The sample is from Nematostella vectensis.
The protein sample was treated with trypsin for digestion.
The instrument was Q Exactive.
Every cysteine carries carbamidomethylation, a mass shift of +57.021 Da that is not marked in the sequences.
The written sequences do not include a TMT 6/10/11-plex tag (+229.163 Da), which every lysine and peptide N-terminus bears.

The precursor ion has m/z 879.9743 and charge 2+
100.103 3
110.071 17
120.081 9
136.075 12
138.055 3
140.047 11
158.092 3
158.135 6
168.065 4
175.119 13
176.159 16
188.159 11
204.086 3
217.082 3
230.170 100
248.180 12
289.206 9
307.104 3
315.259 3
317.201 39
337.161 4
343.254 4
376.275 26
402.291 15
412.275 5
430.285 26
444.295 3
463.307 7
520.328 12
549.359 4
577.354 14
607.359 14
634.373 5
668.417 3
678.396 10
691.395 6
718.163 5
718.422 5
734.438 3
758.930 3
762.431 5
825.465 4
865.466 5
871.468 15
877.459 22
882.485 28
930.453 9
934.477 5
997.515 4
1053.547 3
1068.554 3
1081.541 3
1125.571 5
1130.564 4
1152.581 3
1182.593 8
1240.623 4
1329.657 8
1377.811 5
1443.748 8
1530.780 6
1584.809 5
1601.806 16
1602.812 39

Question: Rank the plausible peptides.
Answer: SIFGGADGFASGSK, probability 99%

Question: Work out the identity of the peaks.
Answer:
ion	m/z
cleaved tag	230.170
b1	317.201
y7	882.485
b2	430.285
y1	376.275
b7	877.459
a2	402.291
y4	607.359
b3	577.354
y3	520.328
y5	678.396
imm. F	120.081
a1	289.206
y12	1329.657
y11	1182.593
y2	463.307
b5	691.395
b6	762.431
y10	1125.571
b8	934.477
b4	634.373
y7-NH3	865.466
b2-H2O	412.275
a3	549.359
y8	997.515
y6	825.465
b9	1081.541
a9	1053.547
b10	1152.581
y9	1068.554
a6	734.438

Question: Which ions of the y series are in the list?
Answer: y1, y2, y3, y4, y5, y6, y7, y8, y9, y10, y11 and y12.

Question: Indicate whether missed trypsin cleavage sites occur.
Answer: Missed cleavages: none.